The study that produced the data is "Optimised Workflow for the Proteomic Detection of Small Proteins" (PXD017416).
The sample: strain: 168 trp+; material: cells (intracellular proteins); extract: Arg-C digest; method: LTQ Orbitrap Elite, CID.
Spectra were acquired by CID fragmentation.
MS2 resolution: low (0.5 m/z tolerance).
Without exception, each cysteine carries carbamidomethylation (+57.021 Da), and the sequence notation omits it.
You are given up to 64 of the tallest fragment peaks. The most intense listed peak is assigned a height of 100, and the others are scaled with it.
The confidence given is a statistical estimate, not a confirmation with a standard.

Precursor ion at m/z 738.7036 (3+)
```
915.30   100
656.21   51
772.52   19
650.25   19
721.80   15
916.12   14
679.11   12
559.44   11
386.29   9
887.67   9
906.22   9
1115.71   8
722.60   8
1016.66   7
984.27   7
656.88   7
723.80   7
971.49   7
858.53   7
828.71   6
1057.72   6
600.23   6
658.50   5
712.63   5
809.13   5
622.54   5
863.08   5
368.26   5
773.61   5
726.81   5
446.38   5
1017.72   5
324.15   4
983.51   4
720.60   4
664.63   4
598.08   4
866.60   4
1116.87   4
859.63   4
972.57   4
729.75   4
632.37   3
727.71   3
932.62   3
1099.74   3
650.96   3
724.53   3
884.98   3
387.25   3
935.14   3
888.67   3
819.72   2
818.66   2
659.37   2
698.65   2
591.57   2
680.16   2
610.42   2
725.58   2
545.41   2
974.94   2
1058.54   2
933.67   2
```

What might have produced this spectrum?
TFHPDMEIKVEDNVLTVAR
Match probability: 0.99

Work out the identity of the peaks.
m/z 368.26: b3-H2O
m/z 386.29: b3
m/z 387.25: b3 iso1
m/z 446.38: y4
m/z 559.44: y5
m/z 622.54: y11++
m/z 650.25: y17-H2O+++
m/z 656.21: y17+++
m/z 658.50: y6
m/z 659.37: y6 iso1
m/z 679.11: y12++
m/z 721.80: b12++
m/z 772.52: y7
m/z 773.61: y7 iso1
m/z 809.13: y14++
m/z 858.53: b7
m/z 859.63: b7 iso1
m/z 866.60: y15++
m/z 884.98: b15++
m/z 887.67: y8
m/z 888.67: y8 iso1
m/z 906.22: y16-H2O++
m/z 915.30: y16++
m/z 971.49: b8
m/z 972.57: b8 iso1
m/z 1016.66: y9
m/z 1017.72: y9 iso1
m/z 1099.74: b9
m/z 1115.71: y10
m/z 1116.87: y10 iso1